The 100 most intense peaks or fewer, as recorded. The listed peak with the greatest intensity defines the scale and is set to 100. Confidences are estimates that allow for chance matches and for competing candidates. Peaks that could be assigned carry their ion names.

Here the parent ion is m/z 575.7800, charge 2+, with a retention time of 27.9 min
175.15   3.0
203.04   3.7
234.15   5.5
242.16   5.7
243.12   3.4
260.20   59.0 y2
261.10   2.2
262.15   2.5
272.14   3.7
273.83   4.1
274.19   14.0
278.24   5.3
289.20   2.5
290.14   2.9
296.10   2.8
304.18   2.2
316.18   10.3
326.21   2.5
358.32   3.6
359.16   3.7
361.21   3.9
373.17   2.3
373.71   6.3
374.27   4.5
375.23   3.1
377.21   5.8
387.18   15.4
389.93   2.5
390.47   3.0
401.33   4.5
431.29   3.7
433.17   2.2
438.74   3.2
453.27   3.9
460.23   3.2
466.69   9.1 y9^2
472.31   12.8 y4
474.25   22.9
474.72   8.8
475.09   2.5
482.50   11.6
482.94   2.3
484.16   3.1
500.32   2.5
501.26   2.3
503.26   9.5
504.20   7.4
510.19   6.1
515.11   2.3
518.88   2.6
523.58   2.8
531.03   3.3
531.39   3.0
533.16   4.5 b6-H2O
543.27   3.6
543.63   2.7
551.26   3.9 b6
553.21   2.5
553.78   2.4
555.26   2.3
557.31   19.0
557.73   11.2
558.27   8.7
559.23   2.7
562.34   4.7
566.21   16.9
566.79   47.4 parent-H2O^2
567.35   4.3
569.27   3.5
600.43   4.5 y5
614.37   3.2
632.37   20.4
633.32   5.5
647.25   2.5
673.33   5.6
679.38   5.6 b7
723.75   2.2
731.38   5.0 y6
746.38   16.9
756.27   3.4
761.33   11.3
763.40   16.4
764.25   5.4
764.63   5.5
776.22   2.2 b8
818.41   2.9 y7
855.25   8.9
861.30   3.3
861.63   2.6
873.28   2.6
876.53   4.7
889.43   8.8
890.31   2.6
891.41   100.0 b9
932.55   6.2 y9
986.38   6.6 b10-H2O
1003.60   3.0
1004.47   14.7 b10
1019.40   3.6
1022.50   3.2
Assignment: MSGGSMKPDLK
Match probability: 99%
Formula: C47H83N13O16S2; Precursor mass error: -5.9 ppm; Backbone bonds with an ion: 8 of 10; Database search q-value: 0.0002; Source protein: Thioredoxin domain-containing protein (AB1Y20_016992, A0AB34IC41); Taxon: Prymnesium parvum

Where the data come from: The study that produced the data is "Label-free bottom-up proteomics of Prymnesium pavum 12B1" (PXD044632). Sample organism: Prymnesium parvum. The digestion used trypsin. Acquisition: CID on Orbitrap Fusion. Low-resolution MS/MS; allow 0.5 m/z on fragment masses.